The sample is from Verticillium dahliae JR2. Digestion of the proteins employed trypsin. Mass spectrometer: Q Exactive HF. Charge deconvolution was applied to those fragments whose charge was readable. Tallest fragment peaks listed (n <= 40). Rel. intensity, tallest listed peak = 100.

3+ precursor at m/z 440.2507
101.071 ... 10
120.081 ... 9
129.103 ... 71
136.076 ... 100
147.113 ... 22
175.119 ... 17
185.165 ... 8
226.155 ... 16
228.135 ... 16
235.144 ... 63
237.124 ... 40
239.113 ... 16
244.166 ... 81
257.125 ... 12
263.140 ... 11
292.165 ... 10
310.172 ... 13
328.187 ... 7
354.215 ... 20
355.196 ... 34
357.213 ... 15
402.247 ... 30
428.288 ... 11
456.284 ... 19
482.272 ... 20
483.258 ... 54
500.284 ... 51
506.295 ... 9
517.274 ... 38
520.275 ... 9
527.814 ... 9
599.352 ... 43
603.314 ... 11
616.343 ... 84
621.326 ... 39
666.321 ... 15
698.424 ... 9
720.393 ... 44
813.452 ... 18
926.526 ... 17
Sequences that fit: {"TYKLDVVQQPK": "high"}
Mods: none | Chemical formula: C60H99N15O18 | Monoisotopic mass: 1317.7293 Da | Matched intensity: 72% | Backbone bonds with an ion: 8 of 10 | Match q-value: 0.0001 | Observed mass: 1317.730 Da | Stretches of unproven order: T1-Y2
Peaks accounted for:
101.07  imm Q
129.10  y1-H2O
136.08  imm Y
147.11  y1
226.16  y2-H2O
228.14  VQ internal
237.12  a2
244.17  y2
257.13  QQ internal
292.17  YK internal
328.19  LDV internal
354.22  y3-H2O
355.20  y3-NH3
357.21  KLD internal
456.28  KLDV internal
482.27  y4-H2O
483.26  y4-NH3
500.28  y4
506.30  b4
520.28  YKLD internal
527.81  y9 2+
599.35  y5
603.31  b5-H2O
621.33  b5
698.42  y6
720.39  b6
813.45  y7
926.53  y8